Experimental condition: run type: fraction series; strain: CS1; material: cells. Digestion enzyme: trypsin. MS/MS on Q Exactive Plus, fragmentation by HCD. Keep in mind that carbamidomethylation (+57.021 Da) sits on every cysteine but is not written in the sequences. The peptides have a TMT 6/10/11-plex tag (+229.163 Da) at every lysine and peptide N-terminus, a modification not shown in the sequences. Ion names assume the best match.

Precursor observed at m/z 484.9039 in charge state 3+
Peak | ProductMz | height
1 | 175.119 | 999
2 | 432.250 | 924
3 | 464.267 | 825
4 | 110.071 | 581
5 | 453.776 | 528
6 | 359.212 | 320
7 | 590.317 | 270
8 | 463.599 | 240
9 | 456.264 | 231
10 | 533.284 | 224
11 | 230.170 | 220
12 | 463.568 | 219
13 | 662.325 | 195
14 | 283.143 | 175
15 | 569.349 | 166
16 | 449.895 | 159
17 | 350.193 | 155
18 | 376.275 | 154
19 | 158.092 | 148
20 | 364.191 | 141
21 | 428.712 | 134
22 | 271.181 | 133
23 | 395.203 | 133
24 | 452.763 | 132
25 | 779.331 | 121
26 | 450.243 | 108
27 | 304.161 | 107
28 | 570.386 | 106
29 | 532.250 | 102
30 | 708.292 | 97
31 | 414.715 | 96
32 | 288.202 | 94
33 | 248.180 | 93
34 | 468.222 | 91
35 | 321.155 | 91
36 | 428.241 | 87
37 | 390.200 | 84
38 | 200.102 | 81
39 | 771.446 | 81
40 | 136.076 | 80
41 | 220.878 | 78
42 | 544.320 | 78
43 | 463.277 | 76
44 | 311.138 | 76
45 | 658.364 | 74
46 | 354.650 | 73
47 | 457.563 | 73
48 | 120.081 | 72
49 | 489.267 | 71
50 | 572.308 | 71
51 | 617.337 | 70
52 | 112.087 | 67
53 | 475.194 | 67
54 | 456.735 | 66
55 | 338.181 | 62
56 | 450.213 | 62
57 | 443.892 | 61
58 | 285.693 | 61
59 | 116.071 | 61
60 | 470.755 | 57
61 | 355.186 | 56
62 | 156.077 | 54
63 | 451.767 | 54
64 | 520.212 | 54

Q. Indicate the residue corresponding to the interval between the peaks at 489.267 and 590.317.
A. The gap amounts to 101.050; the matching residue is threonine (T) at residue mass 101.048.

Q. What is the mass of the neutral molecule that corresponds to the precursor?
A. Result 1451.690 Da; calc: (m/z − 1.00728) × 3.

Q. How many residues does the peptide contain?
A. 10 residues.

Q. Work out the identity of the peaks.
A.
110.071 immonium H
112.087 immonium R-17
120.081 immonium F
158.092 y1-17
175.119 y1
230.170 tag ion
338.181 int. VTH
355.186 b4-18^2
364.191 b4^2
390.200 b1
428.712 b5^2
450.243 y4
463.568 precursor-64^3
489.267 b2
532.250 y9^2
533.284 y5-64
572.308 b3-18
590.317 b3
662.325 y6-64

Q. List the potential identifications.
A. CVTHEM(+15.99)GFAR - 99%

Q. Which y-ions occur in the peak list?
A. y1, y4 and y9.

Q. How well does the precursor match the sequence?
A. theoretical_mz=484.9024; error=+3.2 ppm.

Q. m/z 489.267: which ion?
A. At m/z 489.267: b2, corresponding to the first 2 residues (CV), charge 1+.